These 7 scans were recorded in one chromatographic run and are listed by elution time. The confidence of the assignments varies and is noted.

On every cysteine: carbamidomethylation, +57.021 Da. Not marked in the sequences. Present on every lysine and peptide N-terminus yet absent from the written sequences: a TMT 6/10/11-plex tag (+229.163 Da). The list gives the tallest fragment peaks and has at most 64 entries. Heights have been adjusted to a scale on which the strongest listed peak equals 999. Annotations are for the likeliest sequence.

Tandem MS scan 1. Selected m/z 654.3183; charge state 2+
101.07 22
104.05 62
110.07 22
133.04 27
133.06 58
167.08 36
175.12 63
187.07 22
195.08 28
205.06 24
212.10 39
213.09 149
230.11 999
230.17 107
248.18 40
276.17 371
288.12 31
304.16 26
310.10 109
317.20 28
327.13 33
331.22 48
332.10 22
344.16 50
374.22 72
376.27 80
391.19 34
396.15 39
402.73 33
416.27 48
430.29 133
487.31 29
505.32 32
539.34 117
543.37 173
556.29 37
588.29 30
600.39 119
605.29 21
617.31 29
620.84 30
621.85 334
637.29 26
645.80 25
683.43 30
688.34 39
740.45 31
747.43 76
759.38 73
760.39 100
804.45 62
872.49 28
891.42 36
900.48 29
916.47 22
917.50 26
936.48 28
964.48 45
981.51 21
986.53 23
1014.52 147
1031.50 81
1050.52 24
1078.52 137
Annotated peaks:
| m/z | ion |
|---|---|
| 230.11 | y2 |
| 543.37 | b3 |
| 213.09 | y2-NH3 |
| 1014.52 | b8-CH4SO |
| 1078.52 | b8 |
| 430.29 | b2 |
| 600.39 | b4 |
| 230.17 | intact tag |
| 747.43 | b5 |
| 804.45 | b6 |
| 104.05 | M immonium |
| 133.06 | y1 |
| 344.16 | y3 |
| 331.22 | b1 |
| 964.48 | b7 |
| 212.10 | y2-H2O |
| 327.13 | y3-NH3 |
| 740.45 | b6-CH4SO |
| 683.43 | b5-CH4SO |
| 900.48 | b7-CH4SO |
| 936.48 | a7 |
| 133.04 | C(cam) immonium |
| 645.80 | prec-NH3++ |
| 1050.52 | a8 |
| 205.06 | int GM(ox) |
| 332.10 | int GCN |
Putative peptide: TVIGM(ox)GCNPN
Reliability: 0.99
Elemental formula: C50[13C]4H91N14[15N]O18S2 | Mass error: +0.6 ppm | Explained intensity: 54% | Cleavages seen: 9 of 9 | From protein: D-galactarate dehydratase (DQK91_14340, A0A6P1ZDD1) | Position in protein: 66-75 | Specificity: one end was not made by the enzyme | Order taken from the database: none

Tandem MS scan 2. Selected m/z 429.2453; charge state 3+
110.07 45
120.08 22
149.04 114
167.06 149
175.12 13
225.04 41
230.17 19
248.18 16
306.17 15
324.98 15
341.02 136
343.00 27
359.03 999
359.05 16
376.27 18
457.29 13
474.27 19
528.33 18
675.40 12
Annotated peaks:
| m/z | ion |
|---|---|
| 110.07 | H immonium |
| 120.08 | F immonium |
| 474.27 | y4 |
| 230.17 | intact tag |
| 528.33 | b3 |
| 306.17 | y5++ |
| 175.12 | y1 |
| 457.29 | b2 |
| 675.40 | b4 |
Putative peptide: NIAFHEVAR
Reliability: 0.90
Elemental formula: C55[13C]4H93N16[15N]O15 | Mass error: -0.1 ppm | Explained intensity: 10% | Cleavages seen: 5 of 8 | From protein: Homoserine O-acetyltransferase (metXA, A0ABX6NGB7) | Position in protein: 198-206 | Specificity: one end was not made by the enzyme | Order taken from the database: N1-I2, E6-A8

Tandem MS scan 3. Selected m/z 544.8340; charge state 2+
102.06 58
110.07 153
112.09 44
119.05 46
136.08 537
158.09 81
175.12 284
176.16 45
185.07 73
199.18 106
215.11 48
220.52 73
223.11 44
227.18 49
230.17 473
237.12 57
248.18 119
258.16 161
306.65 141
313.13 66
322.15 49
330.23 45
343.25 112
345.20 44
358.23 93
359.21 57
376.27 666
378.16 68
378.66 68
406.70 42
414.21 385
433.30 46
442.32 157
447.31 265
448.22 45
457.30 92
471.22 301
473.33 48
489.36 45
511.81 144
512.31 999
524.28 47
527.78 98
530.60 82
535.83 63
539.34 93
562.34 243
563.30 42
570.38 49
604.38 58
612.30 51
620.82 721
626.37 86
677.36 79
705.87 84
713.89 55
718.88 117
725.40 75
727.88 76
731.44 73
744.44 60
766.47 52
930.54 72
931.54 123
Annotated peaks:
| m/z | ion |
|---|---|
| 230.17 | intact tag |
| 175.12 | y1 |
| 358.23 | b1 |
| 457.30 | b2 |
| 158.09 | y1-NH3 |
| 731.44 | y7 |
| 535.83 | prec-H2O++ |
| 744.44 | b5 |
| 570.38 | b3 |
| 215.11 | y2-NH3 |
| 330.23 | a1 |
| 112.09 | R-NH3 immonium |
Putative peptide: QVISSIGR
Reliability: 0.70

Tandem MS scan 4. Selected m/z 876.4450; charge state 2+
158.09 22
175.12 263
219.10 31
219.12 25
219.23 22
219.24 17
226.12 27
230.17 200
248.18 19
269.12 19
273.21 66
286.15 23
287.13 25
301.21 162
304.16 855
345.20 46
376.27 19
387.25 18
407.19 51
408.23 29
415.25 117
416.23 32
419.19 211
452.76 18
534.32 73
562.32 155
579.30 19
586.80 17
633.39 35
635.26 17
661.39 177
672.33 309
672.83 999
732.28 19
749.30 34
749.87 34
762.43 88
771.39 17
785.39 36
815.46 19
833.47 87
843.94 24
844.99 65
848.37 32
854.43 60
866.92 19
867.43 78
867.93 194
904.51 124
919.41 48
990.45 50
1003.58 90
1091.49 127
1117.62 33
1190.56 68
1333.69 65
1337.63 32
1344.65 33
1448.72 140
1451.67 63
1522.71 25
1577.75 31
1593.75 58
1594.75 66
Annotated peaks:
| m/z | ion |
|---|---|
| 304.16 | y2 |
| 175.12 | y1 |
| 419.19 | y3 |
| 230.17 | intact tag |
| 867.93 | prec-NH3++ |
| 661.39 | b4 |
| 301.21 | b1 |
| 562.32 | b3 |
| 1448.72 | b12 |
| 1091.49 | y10 |
| 904.51 | b7 |
| 415.25 | b2 |
| 1003.58 | b8 |
| 762.43 | b5 |
| 833.47 | b6 |
| 867.43 | prec-H2O++ |
| 534.32 | a3 |
| 1190.56 | y11 |
| 273.21 | a1 |
| 1333.69 | b11 |
| 1451.67 | y13 |
| 990.45 | y9 |
| 919.41 | y8 |
| 633.39 | a4 |
| 749.30 | y6 |
| 1117.62 | b9 |
| 1337.63 | y12 |
| 848.37 | y7 |
| 1577.75 | b13 |
| 287.13 | y2-NH3 |
| 286.15 | y2-H2O |
| 158.09 | y1-NH3 |
| 815.46 | b6-H2O |
| 732.28 | y6-NH3 |
| 387.25 | a2 |
| 635.26 | y5 |
Putative peptide: ANFVTAAVNTDDER
Reliability: 0.99
Elemental formula: C71[13C]4H119N20[15N]O27 | Mass error: +3.7 ppm | Explained intensity: 64% | Cleavages seen: 12 of 13 | Specificity: one end was not made by the enzyme | Order taken from the database: T10-D11

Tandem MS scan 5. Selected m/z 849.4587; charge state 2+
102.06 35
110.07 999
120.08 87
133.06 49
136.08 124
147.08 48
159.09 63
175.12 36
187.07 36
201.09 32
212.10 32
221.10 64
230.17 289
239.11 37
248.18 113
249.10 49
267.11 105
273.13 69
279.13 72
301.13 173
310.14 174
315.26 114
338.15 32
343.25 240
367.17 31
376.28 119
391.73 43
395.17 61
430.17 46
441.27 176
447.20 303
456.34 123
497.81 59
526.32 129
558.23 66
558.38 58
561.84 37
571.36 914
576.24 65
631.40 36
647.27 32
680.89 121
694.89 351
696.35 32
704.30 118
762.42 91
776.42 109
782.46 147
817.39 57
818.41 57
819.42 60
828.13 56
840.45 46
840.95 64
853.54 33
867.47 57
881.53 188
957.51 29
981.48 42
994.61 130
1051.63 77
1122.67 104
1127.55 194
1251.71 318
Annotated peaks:
| m/z | ion |
|---|---|
| 110.07 | H immonium |
| 571.36 | b3 |
| 694.89 | b11++ |
| 1251.71 | b10 |
| 447.20 | y3 |
| 230.17 | intact tag |
| 343.25 | b1 |
| 1127.55 | y10 |
| 881.53 | b6 |
| 310.14 | y2 |
| 301.13 | int HY |
| 782.46 | b5 |
| 994.61 | b7 |
| 136.08 | Y immonium |
| 456.34 | b2 |
| 704.30 | y6 |
| 315.26 | a1 |
| 776.42 | b12++ |
| 267.11 | int EH |
| 1122.67 | b9 |
| 1051.63 | b8 |
| 273.13 | int HY-CO |
| 558.23 | y4-H2O |
| 576.24 | y4 |
| 840.95 | prec-NH3++ |
| 395.17 | int GAEH |
| 817.39 | y7 |
| 249.10 | int EH-H2O |
| 147.08 | y1 |
| 840.45 | prec-H2O++ |
| 430.17 | y3-NH3 |
| 239.11 | int EH-CO |
| 102.06 | E immonium |
| 853.54 | a6 |
| 647.27 | y5 |
| 338.15 | int AEH |
| 201.09 | int AE |
| 212.10 | int PN |
Putative peptide: ILDPNVLGAEHYQ
Reliability: 0.99
Elemental formula: C74[13C]4H121N18[15N]O23 | Mass error: +2.4 ppm | Explained intensity: 78% | Cleavages seen: 11 of 12 | From protein: ATP synthase subunit beta (atpD, A0A6P1ZNR4) | Position in protein: 351-363 | Specificity: one end was not made by the enzyme | Order taken from the database: P4-N5

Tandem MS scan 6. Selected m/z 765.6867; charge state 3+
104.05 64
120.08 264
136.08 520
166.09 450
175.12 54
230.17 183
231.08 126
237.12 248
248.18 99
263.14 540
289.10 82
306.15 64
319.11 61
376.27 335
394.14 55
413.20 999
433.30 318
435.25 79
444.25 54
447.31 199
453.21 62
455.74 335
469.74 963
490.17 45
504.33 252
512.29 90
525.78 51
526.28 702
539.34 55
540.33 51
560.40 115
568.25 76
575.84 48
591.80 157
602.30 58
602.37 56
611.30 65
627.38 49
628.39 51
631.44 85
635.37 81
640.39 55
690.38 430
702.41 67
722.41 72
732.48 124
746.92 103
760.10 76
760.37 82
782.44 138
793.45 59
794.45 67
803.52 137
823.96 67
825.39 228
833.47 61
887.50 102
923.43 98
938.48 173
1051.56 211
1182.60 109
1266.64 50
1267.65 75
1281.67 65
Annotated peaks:
| m/z | ion |
|---|---|
| 413.20 | b5++ |
| 469.74 | b6++ |
| 526.28 | b7++ |
| 166.09 | y1 |
| 120.08 | F immonium |
| 237.12 | y2 |
| 825.39 | b5 |
| 1051.56 | b7 |
| 230.17 | intact tag |
| 938.48 | b6 |
| 591.80 | b8++ |
| 1182.60 | b8 |
| 289.10 | int CGA |
| 611.30 | b3 |
| 1281.67 | b9 |
| 306.15 | b3++ |
| 104.05 | M immonium |
| 319.11 | int M(ox)GN |
Putative peptide: EHDVDILMVGGGM(ox)GNCGAAF
Reliability: 0.90
Elemental formula: C93[13C]4H152N25[15N]O32S3 | Mass error: +2.2 ppm | Explained intensity: 47% | Cleavages seen: 8 of 19 | From protein: Adenylyl-sulfate reductase subunit alpha (DQK91_00230, A0A6P1ZPA3) | Position in protein: 22-41 | Specificity: one end was not made by the enzyme | Order taken from the database: E1-D3, V4-D5, G10-A18

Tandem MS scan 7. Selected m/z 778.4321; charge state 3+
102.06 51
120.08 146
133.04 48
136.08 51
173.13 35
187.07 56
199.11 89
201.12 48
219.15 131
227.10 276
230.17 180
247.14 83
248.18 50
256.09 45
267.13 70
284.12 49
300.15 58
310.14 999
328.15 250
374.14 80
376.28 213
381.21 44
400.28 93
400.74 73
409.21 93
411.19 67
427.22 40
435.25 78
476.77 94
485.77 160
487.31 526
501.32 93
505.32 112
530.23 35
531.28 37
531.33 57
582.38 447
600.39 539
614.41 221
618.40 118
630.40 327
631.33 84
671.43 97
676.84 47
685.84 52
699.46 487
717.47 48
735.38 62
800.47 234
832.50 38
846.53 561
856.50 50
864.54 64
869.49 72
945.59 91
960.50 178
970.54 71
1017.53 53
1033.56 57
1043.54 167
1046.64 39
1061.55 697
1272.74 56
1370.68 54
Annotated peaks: no assignments
Putative peptide: unidentified

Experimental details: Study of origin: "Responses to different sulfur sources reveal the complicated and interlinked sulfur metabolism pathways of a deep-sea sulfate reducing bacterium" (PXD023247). Sample from Oceanidesulfovibrio marinus. Sample conditions: run type: fraction series; strain: CS1; material: cells. Digest: trypsin. Spectra were recorded on Q Exactive Plus using HCD fragmentation.